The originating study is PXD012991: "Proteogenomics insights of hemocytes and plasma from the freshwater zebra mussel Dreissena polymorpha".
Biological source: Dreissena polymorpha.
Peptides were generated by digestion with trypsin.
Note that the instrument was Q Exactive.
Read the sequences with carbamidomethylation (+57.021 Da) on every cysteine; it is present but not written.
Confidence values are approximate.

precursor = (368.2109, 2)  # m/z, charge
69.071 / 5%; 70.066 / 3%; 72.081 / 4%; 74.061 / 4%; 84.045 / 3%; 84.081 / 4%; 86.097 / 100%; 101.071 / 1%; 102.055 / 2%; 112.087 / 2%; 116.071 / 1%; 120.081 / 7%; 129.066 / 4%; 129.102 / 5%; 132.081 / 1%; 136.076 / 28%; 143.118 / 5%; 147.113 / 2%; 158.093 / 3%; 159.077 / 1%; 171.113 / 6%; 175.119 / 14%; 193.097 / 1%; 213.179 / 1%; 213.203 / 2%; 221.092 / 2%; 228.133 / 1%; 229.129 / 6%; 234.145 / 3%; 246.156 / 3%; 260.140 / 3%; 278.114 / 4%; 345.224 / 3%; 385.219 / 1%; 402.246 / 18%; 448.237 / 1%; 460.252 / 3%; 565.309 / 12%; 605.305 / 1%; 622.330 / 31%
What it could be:
* IGYGVAR, 0.99
Mods: none
Calculated monoisotopic mass: 734.4075 Da
Bonds covered: 6 of 6
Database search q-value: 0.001
Source protein: Glyoxylate reductase/hydroxypyruvate reductase (DPMN_168429, A0A9D4IZM8)
Observed mass: 734.407 Da
Ions assigned: 86.097 (L/I immonium), 622.330 (y6), 136.076 (Y immonium), 402.246 (y4), 175.119 (y1), 565.309 (y5), 171.113 (b2), 229.129 (y2-NH3), 143.118 (a2), 72.081 (V immonium), 278.114 (int GYG), 345.224 (y3), 158.093 (y1-NH3), 246.156 (y2), 112.087 (R-NH3 immonium), 221.092 (int GY), 385.219 (y4-NH3), 193.097 (int GY-CO), 228.133 (int GVA), 605.305 (y6-NH3)